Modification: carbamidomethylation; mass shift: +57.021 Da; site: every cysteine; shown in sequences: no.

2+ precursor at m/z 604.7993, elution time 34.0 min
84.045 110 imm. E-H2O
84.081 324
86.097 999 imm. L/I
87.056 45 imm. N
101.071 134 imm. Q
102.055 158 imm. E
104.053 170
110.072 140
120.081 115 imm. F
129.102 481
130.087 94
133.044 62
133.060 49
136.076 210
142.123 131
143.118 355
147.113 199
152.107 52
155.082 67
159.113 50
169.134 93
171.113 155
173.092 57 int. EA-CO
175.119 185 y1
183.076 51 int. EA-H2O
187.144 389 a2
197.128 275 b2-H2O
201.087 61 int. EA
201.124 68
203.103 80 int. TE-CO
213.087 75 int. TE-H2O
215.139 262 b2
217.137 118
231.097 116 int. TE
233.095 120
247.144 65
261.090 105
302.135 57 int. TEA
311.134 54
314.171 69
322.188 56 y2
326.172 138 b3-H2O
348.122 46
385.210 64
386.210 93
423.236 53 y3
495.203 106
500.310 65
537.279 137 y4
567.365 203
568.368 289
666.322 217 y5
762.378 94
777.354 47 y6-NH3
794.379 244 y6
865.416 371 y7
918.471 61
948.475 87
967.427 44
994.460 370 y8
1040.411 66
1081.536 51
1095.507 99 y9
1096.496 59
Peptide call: LTEAQENTFR
Conf.: near certain, 99%
Chemical formula: C51H81N15O19
Backbone bonds with an ion: 9 of 9
Taxon: Giardia intestinalis
Precursor neutral mass: 1207.584 Da
Stretches of unproven order: none

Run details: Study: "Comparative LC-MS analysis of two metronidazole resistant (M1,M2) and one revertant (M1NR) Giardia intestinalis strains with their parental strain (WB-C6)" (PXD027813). The sample derives from Giardia lamblia ATCC 50803. Trophozoites grown to 80% confluence in TYI-S-33, PBS-washed pellets lysed in octyl glucopyranoside/6 M urea, reduced, alkylated, on-filter trypsin digest; label-free 150 min C18 reversed-phase gradient on Q Exactive Plus Orbitrap. Sample details: material: trophozoite cells; medium: TYI-S-33; strain: WB-C6; genotype: parental, metronidazole sensitive. Cleaved with trypsin. The mass spectrometer used was Q Exactive Plus, with HCD as the fragmentation method.